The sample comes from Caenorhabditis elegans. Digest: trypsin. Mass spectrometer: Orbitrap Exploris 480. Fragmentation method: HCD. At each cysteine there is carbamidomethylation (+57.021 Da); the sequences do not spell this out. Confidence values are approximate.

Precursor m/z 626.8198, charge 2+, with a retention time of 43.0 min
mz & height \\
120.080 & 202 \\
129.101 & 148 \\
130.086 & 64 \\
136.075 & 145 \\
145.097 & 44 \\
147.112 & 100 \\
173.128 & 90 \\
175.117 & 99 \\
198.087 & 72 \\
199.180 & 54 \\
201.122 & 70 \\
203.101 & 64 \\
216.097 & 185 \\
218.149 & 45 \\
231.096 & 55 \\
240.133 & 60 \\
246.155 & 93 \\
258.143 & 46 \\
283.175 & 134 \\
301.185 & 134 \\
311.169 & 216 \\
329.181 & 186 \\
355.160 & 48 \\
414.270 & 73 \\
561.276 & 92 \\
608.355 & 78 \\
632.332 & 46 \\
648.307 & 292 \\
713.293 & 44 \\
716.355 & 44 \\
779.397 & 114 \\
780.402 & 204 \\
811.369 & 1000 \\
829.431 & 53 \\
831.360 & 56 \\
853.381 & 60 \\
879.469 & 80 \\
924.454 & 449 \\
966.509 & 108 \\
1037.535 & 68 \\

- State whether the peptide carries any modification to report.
  No, nothing to report.

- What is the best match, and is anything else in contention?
  AGSLIYSWEAR
Confidence in the match: 0.99
Also possible: none found

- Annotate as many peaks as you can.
  136.075 -> Y immonium; 173.128 -> SL-CO internal; 175.117 -> y1; 198.087 -> b3-H2O; 201.122 -> SL internal; 216.097 -> b3; 240.133 -> GSL-H2O internal; 246.155 -> y2; 258.143 -> GSL internal; 301.185 -> a4; 311.169 -> b4-H2O; 329.181 -> b4; 561.276 -> y4; 648.307 -> y5; 811.369 -> y6; 924.454 -> y7; 1037.535 -> y8